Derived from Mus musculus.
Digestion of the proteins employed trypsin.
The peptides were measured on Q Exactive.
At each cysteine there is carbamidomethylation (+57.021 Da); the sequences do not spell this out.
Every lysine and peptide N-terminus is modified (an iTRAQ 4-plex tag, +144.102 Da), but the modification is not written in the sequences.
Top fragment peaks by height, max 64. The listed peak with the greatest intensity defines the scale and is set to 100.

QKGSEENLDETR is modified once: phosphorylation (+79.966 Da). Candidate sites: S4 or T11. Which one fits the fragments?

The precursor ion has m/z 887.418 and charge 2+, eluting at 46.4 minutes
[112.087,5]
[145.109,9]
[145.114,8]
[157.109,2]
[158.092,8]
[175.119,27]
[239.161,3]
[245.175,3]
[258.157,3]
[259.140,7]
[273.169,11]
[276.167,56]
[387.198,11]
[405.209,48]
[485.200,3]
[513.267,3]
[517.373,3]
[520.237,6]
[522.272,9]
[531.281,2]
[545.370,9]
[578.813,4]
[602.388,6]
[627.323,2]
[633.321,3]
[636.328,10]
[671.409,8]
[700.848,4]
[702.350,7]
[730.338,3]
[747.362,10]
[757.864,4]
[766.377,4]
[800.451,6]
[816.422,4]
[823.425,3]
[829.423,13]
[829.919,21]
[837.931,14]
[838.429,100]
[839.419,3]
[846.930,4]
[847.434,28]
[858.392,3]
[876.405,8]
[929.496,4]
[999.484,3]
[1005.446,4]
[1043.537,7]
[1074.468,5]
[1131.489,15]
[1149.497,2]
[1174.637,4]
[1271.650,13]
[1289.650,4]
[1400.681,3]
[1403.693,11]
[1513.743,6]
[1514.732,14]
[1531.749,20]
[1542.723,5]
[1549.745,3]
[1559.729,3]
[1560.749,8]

For y2 at 276.167, y3 at 405.209 and y6 at 747.362, S4 gives a match and placement on T11 gives none. Modified at S4: QKGS(+79.97)EENLDETR.

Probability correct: 99%
Annotation: 175.12 y1; 276.17 y2; 405.21 y3; 520.24 y4; 633.32 y5; 747.36 y6; 876.41 y7; 1005.45 y8; 273.17 b1; 545.37 b2; 602.39 b3; 157.11 y1-H2O; 158.09 y1-NH3; 258.16 y2-H2O; 259.14 y2-NH3; 387.20 y3-H2O; 730.34 y6-NH3; 858.39 y7-H2O; 1074.47 y9-H3PO4; 1131.49 y10-H3PO4; 1403.69 y11-H3PO4; 702.35 y11-H3PO4++; 671.41 b4-H3PO4; 800.45 b5-H3PO4; 929.50 b6-H3PO4; 1043.54 b7-H3PO4; 522.27 b7-H3PO4++; 578.81 b8-H3PO4++; 1271.65 b9-H3PO4; 636.33 b9-H3PO4++; 1400.68 b10-H3PO4; 700.85 b10-H3PO4++; 245.18 a1; 517.37 a2; 838.43 parent-H3PO4++; 112.09 imm R-NH3; 145.11 intact tag